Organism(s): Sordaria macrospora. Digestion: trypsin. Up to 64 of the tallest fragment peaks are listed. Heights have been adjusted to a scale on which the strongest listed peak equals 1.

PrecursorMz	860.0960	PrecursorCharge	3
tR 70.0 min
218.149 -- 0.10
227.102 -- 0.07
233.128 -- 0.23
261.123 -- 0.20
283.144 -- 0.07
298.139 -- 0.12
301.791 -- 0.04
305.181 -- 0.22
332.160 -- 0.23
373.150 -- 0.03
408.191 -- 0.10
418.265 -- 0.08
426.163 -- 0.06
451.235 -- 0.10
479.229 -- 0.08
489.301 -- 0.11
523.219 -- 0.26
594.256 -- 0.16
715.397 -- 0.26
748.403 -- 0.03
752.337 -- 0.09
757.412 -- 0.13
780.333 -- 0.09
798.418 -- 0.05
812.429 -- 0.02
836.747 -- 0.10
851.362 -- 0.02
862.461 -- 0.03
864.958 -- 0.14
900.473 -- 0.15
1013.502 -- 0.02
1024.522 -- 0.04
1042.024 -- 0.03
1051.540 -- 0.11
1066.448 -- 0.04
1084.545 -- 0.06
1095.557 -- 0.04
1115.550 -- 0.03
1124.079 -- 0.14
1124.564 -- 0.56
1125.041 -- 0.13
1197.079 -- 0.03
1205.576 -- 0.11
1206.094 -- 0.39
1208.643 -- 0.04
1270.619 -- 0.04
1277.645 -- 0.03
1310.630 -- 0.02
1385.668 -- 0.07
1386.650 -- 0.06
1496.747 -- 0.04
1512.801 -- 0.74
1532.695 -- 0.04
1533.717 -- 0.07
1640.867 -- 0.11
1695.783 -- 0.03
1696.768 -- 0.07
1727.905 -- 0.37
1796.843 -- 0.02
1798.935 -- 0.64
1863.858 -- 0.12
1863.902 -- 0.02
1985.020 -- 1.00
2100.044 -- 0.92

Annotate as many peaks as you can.
y2 218.149, y3 305.181, y4 418.265, y5 489.301, y7 715.397, y8 862.461, y15 1512.801, y16 1640.867, y17 1727.905, y18 1798.935, y19 1985.020, y20 2100.044, y22^2 1205.576, b3 332.160, b4 479.229, b5 594.256, b6 780.333, b7 851.362, b9 1066.448, b17 1863.902, y15-NH3^2 748.403, y16-NH3^2 812.429, y20-NH3^2 1042.024, y21-NH3^2 1115.550, y22-NH3^2 1197.079, a4 451.235, a6 752.337, int PE 227.102, int PY-CO 233.128, int PY 261.123, int PEA 298.139, int DWA 373.150, int PYF 408.191, int YFD 426.163, int PYFD 523.219

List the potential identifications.
APYFDWASQPPRGTAAFPEALSAK (prob. 99%)

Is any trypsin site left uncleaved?
The chain stayed uncut after R12, which makes 1.

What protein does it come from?
tyrosinase (SMACR_01459, A0A8S8ZTB1), residues 220 to 243.

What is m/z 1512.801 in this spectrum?
The ion at m/z 1512.801 is y15, corresponding to the last 15 residues (PPRGTAAFPEALSAK), charge 1+.